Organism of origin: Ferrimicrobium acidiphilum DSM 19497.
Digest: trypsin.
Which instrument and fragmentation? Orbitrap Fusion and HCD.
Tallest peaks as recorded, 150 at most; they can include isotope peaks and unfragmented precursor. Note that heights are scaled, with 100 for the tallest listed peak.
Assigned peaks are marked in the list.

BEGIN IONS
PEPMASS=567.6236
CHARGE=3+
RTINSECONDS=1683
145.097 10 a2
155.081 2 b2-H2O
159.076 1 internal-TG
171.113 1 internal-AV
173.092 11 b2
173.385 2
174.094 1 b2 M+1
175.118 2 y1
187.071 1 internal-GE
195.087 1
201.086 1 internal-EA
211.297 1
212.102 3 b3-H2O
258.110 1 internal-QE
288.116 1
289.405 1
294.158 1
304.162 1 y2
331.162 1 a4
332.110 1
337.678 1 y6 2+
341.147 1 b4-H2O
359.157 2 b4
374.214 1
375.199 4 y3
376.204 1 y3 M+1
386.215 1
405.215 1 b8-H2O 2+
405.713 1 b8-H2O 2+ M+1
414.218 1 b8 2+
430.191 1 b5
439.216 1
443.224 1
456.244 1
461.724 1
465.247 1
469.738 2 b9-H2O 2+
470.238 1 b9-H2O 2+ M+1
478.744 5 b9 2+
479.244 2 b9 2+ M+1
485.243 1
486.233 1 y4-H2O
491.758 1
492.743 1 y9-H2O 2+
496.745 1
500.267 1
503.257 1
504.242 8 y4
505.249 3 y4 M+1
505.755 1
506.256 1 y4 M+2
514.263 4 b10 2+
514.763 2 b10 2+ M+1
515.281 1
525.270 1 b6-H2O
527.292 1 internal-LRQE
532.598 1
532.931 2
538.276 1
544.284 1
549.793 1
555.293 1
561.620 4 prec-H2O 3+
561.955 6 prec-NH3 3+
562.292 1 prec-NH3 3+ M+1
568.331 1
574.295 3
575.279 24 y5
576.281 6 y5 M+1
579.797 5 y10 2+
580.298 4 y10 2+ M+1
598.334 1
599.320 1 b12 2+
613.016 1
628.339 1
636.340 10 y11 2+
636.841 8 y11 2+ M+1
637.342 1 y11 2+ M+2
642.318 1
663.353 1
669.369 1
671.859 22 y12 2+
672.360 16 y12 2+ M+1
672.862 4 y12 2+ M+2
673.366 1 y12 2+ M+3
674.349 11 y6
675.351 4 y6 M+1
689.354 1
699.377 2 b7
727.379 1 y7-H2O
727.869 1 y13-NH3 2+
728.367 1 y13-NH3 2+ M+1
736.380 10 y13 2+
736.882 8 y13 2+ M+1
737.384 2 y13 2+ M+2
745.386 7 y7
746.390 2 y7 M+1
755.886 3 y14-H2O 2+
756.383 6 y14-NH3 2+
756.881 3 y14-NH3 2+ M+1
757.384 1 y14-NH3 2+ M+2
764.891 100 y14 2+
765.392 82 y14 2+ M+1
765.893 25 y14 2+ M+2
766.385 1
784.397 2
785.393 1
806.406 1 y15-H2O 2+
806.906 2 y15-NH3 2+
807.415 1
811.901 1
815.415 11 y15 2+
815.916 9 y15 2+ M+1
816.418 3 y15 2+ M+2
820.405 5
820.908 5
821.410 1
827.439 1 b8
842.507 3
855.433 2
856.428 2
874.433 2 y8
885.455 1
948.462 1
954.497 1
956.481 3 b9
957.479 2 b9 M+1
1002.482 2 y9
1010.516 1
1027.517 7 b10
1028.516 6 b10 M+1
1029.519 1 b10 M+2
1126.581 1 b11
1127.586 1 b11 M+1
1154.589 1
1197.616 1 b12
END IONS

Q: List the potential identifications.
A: ATGEALRQEAVAEAQ[Deamidated]R
Estimated confidence: very likely

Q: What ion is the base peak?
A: m/z 764.891 is due to y14 2+, that is, the last 14 residues (GEALRQEAVAEAQR), charge 2+.